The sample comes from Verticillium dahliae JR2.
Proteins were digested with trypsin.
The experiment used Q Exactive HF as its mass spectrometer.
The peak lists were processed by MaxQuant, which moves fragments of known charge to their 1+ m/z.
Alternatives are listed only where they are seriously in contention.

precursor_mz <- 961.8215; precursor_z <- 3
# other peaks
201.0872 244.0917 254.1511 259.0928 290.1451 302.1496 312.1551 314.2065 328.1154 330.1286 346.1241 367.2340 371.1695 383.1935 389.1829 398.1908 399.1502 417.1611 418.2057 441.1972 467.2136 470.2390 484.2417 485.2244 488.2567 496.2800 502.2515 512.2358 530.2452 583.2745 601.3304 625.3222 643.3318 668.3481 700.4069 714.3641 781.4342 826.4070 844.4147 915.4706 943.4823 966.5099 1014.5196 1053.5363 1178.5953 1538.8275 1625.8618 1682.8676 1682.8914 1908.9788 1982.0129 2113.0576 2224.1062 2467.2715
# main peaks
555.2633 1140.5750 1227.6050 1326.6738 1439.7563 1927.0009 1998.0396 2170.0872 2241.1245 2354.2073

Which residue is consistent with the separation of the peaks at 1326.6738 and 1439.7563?
Between the peaks lies a gap of 113.0825, matching leucine or isoleucine (L/I), for which the residue mass is 113.0841.

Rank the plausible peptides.
AEESLLAGDAPFGSVLVSSSGQILHQDR
Estimated probability: 99%
Not ruled out: n/a

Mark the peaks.
201.0872 [b2+], 244.0917 [QD internal], 259.0928 [EE internal], 290.1451 [y2+], 302.1496 [PFG internal], 314.2065 [SLL internal], 328.1154 [EES-H2O internal], 330.1286 [b3+], 346.1241 [EES internal], 389.1829 [PFGS internal], 399.1502 [b4-H2O+], 417.1611 [b4+], 418.2057 [y3+], 502.2515 [a5+], 512.2358 [b5-H2O+], 530.2452 [b5+], 555.2633 [y4+], 601.3304 [PFGSVL internal], 625.3222 [b6-H2O+], 643.3318 [b6+], 668.3481 [y5+], 714.3641 [b7+], 781.4342 [y6+], 915.4706 [y17++], 966.5099 [y8+], 1053.5363 [y9+], 1140.5750 [y10+], 1227.6050 [y11+], 1326.6738 [y12+], 1439.7563 [y13+], 1538.8275 [y14+], 1625.8618 [y15+], 1682.8914 [y16+], 1908.9788 [y18-H2O+], 1927.0009 [y18+], 1998.0396 [y19+], 2113.0576 [y20+], 2170.0872 [y21+], 2224.1062 [y22-NH3+], 2241.1245 [y22+], 2354.2073 [y23+], 2467.2715 [y24+]

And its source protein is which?
CMP/dCMP-type deaminase domain-containing protein (BJF96_g6986, A0A2J8FAU8), residues 17 to 44.

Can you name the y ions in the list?
y2, y3, y4, y5, y6, y8, y9, y10, y11, y12, y13, y14, y15, y16, y17, y18, y19, y20, y21, y22, y23 and y24.